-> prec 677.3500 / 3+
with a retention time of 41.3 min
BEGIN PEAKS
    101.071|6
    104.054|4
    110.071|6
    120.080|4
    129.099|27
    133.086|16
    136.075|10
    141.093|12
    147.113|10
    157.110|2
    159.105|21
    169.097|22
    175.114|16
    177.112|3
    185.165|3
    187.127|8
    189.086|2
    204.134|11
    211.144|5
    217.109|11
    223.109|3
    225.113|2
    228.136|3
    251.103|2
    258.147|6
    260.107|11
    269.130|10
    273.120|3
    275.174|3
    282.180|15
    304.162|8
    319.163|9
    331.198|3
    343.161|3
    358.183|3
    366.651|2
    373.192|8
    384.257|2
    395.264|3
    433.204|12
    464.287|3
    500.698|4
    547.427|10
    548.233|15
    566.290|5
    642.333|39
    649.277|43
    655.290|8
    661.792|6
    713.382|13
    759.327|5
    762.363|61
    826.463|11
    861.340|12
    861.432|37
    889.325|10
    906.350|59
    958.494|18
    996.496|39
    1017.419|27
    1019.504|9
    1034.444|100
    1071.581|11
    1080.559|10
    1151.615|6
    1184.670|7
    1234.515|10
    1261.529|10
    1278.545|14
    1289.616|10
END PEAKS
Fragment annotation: 304.162 = y2, 433.204 = y3, 217.109 = y3^2, 548.233 = y4, 649.277 = y5, 762.363 = y6, 861.432 = y7, 1019.504 = y9, 713.382 = b6, 826.463 = b7, 157.110 = y1-H2O, 177.112 = b3-H2O^2, 1080.559 = b10-H2O, 1151.615 = b11-H2O, 258.147 = int SAV, 273.120 = int ANS, 343.161 = int NID
Match: IKENIDIANSAVLTDEER
Probability: 99%
Modified residues: none | Chemical formula: C85H144N24O33 | Error: -2.3 ppm | Matched intensity: 27% | Backbone bonds with an ion: 9 of 17 | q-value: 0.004 | Order not fixed by the main ion series: I1-D6, A8-N9, S10-A11, E17-R18

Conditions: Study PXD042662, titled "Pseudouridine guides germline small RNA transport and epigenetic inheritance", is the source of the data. Sample organism: Arabidopsis thaliana. Enzyme: trypsin. Analysis was carried out on Orbitrap Exploris 480.